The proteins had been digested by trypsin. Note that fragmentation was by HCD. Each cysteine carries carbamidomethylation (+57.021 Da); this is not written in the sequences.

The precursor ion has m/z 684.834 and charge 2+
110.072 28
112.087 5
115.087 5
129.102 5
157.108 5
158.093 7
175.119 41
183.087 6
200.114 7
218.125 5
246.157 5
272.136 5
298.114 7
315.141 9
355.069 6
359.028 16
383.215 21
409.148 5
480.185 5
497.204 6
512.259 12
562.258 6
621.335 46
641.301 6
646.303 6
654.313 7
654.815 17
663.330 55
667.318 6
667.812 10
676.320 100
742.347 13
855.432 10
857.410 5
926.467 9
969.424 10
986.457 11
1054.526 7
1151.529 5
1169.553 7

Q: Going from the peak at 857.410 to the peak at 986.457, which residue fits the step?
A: gap=129.047; residue=glutamate (E); residue mass=129.043

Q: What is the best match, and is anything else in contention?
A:
1. (carb)-RDQALTEEHAR - confident, 99%

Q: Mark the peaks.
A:
H immonium 110.072
R-17 immonium 112.087
y1-18 157.108
y1-17 158.093
y1 175.119
b1 200.114
y2 246.157
b2-17 298.114
b2 315.141
y3 383.215
y4 512.259
b9^2 562.258
y5 641.301
precursor-17^2 676.320
y6 742.347
y7 855.432
b7 857.410
y8 926.467
b8-17 969.424
b8 986.457
y9 1054.526
y10 1169.553

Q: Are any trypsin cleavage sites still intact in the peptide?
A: 1 in total, after R1.

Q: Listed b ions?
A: b1, b2, b7, b8 and b9.

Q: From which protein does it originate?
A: Alpha-actinin-1 (ACTN1, P12814), residues 614 to 624.

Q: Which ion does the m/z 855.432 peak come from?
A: m/z 855.432 represents y7, namely the last 7 residues (LTEEHAR), charge 1+.